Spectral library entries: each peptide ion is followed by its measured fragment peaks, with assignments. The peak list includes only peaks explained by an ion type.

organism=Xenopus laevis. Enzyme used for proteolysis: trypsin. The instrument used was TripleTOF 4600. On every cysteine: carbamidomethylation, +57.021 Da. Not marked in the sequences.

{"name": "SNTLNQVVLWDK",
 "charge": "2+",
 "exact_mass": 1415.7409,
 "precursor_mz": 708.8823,
 "peakList": [[262.143, 60, "y2"], [285.120, 84, "b3-H2O"], [303.134, 40, "b3"], [398.214, 34, "b4-H2O"], [415.205, 17, "internal LWD"], [448.226, 80, "y3"], [513.234, 16, "b5-NH3"], [514.276, 22, "internal VLWD"], [530.252, 22, "b5"], [561.313, 67, "y4"], [660.386, 70, "y5"], [759.454, 44, "y6"], [839.433, 16, "b8-NH3"], [870.485, 13, "y7-NH3"], [887.499, 21, "y7"], [984.517, 13, "y8-NH3"], [1001.560, 100, "y8"], [1215.682, 16, "y10"]]}
Confidence: very strong, 99%

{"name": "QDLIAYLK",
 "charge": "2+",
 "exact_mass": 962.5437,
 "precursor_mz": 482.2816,
 "peakList": [[226.081, 16, "b2-H2O"], [260.196, 20, "y2"], [423.259, 19, "y3"], [452.250, 100, "b4-H2O"], [494.302, 97, "y4"], [523.294, 23, "b5-H2O"], [524.276, 27, "b5-NH3"], [607.382, 49, "y5"], [686.359, 20, "b6-H2O"], [720.470, 30, "y6"]]}
Confidence: very strong, 99%

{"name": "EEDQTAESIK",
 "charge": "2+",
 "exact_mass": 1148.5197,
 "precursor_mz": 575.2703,
 "peakList": [[231.094, 11, "a2"], [241.084, 26, "b2-H2O"], [244.094, 13, "internal DQ"], [260.194, 6, "y2"], [302.134, 6, "internal TAE"], [347.227, 37, "y3"], [356.108, 23, "b3-H2O"], [374.119, 5, "b3"], [458.266, 16, "y4-H2O"], [476.267, 27, "y4"], [547.312, 76, "y5"], [566.262, 9, "precursor-H2O^2+"], [585.221, 10, "b5-H2O"], [630.344, 13, "y6-H2O"], [648.356, 100, "y6"], [758.398, 4, "y7-H2O"], [759.386, 27, "y7-NH3"], [776.420, 18, "y7"], [874.429, 46, "y8-NH3"], [891.446, 67, "y8"], [1020.497, 5, "y9"]]}
Confidence: very strong, 99%